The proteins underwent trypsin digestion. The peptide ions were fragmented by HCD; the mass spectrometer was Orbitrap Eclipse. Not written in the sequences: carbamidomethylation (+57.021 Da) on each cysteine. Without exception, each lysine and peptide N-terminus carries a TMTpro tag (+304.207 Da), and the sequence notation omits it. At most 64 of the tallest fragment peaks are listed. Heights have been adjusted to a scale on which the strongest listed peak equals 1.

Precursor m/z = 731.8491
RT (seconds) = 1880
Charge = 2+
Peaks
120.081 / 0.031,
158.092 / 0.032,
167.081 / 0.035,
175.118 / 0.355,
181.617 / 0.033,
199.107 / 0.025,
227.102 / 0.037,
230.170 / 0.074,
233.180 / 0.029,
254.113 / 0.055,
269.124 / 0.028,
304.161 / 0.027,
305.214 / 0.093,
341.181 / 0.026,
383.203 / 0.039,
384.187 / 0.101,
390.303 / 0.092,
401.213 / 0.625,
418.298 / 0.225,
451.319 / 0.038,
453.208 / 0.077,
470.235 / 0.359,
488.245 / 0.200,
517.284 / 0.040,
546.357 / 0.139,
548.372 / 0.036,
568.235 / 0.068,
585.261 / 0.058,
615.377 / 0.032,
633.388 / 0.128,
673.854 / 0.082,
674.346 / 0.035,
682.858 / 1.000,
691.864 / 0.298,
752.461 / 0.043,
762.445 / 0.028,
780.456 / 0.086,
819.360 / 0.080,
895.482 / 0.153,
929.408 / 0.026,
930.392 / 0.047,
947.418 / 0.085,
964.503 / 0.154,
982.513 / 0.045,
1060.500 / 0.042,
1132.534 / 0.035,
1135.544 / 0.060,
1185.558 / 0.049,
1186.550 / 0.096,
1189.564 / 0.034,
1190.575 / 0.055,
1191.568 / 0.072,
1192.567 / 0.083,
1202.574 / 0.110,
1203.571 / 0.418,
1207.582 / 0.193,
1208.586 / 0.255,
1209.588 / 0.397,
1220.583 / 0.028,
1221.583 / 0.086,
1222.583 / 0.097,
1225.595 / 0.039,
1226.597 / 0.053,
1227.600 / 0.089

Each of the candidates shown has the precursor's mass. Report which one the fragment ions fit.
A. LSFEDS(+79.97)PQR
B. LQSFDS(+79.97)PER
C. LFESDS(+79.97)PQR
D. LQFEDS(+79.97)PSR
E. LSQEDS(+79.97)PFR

LQSFDS(+79.97)PER, option B. Ion types: b and y; matched: 2 for A, 8 for B, 2 for C, 3 for D and 4 for E.

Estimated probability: 0.99
Peak identities: 682.858 precursor-H3PO4++ | 401.213 y3 | 470.235 y4-H3PO4 | 175.118 y1 | 418.298 b1 | 964.503 b6-H3PO4 | 895.482 b5 | 546.357 b2 | 633.388 b3 | 384.187 y3-NH3 | 305.214 whole tag | 390.303 a1 | 780.456 b4 | 947.418 y8-H3PO4 | 819.360 y7-H3PO4 | 585.261 y5-H3PO4 | 752.461 a4 | 383.203 y3-H2O | 227.102 int. PE | 158.092 y1-NH3 | 615.377 b3-H2O | 120.081 F immonium | 762.445 b4-H2O | 304.161 y2 | 199.107 int. PE-CO